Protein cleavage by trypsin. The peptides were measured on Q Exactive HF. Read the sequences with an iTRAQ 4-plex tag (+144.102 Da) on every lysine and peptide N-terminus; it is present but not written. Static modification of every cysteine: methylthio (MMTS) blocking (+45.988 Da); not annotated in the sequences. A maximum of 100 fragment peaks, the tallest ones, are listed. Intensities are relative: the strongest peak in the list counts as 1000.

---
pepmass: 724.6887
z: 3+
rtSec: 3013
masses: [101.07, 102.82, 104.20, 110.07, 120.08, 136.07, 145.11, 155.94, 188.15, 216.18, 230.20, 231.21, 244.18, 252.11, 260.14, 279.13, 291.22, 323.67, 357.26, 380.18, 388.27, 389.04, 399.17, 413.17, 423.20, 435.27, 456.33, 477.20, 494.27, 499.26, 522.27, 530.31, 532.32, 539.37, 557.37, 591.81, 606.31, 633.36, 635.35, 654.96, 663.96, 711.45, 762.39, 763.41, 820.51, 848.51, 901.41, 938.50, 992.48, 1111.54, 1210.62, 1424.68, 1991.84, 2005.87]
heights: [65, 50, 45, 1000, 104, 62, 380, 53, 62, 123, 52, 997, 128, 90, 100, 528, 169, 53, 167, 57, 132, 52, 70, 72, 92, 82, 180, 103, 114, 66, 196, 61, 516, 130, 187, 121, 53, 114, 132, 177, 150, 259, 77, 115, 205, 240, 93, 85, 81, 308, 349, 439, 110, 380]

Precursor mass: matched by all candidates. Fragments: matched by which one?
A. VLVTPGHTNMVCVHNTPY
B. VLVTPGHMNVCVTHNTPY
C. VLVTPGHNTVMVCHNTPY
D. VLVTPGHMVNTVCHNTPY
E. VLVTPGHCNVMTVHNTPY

Choose E, VLVTPGHCNVMTVHNTPY. Match counts for b and y ions: 8 for A, 8 for B, 8 for C, 8 for D and 11 for E.

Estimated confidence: near certain, 99%
Ion assignments:
110.07	immonium H
136.07	immonium Y
145.11	intact tag
216.18	a1
244.18	b1
252.11	internal HN
279.13	y2
357.26	b2
380.18	y3
456.33	b3
477.20	y4-NH3
499.26	b8^2
539.37	b4-H2O
557.37	b4
711.45	b6
762.39	b13-H2O^2
820.51	a7
848.51	b7
1111.54	b9
1210.62	b10
1424.68	b12-H2O